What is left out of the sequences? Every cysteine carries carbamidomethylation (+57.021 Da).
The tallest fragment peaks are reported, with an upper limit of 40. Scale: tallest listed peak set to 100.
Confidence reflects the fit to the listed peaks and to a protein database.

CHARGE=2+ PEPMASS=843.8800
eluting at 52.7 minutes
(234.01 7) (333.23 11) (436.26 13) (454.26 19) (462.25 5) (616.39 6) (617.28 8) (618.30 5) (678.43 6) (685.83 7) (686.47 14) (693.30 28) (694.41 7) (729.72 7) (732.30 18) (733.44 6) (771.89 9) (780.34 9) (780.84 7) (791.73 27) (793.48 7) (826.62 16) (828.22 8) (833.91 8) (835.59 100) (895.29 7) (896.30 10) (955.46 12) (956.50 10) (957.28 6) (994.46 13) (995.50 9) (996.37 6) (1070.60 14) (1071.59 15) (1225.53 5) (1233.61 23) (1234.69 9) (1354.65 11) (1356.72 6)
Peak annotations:
- 333.23: y_3 +VSK
- 462.25: y_4 +E
- 693.30: y_6 +CA
- 955.46: y_8 +YV
- 1070.60: y_9 +D
- 1233.61: y_10 +Y
- 685.83: y_11(2+) +H
- 780.34: y_13(2+) +TS
- 454.26: b_5
- 617.28: b_6 +Y
- 732.30: b_7 +D
- 895.29: b_8 +Y
- 994.46: b_9 +V
- 1225.53: b_11 +CA
- 1354.65: b_12 +E
- 436.26: b_5-H2O
- 694.41: y_6+i
- 733.44: b_7+i
- 956.50: y_8+i
- 995.50: b_9+i
- 1234.69: y_10+i
What it could be:
1) GATSHYDYVCAEVSK (confidence 0.99)
Formula: C72H107N19O26S
Theoretical neutral mass: 1685.7355 Da
Mass error: +5.9 ppm
Matched intensity: 48%
Backbone bonds with an ion: 9 of 14
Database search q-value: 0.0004
Protein match: 6,7-dimethyl-8-ribityllumazine synthase (ribH, S7V7H6)
Protein positions: 85-99
Organism: Desulfococcus multivorans

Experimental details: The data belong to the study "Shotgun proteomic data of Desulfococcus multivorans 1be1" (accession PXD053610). Source organism: Desulfococcus multivorans DSM 2059. Cell pellets lysed in urea/thiourea buffer, reduced (DTT), alkylated (iodoacetamide), trypsin in-solution digest; nanoLC trap-column with 25 cm C18, 240-min gradient; captive spray ESI, amaZon speed ETD ion trap, positive mode, top-20 MS/MS. Recorded for this sample: strain: 1be1 (DSM 2059); material: cells; extract: whole-cell lysate, tryptic digest (soluble proteins, shotgun). enzyme=trypsin. The instrument in this experiment was Bruker Daltonics amaZon series. Fragment tolerance: 0.5 m/z.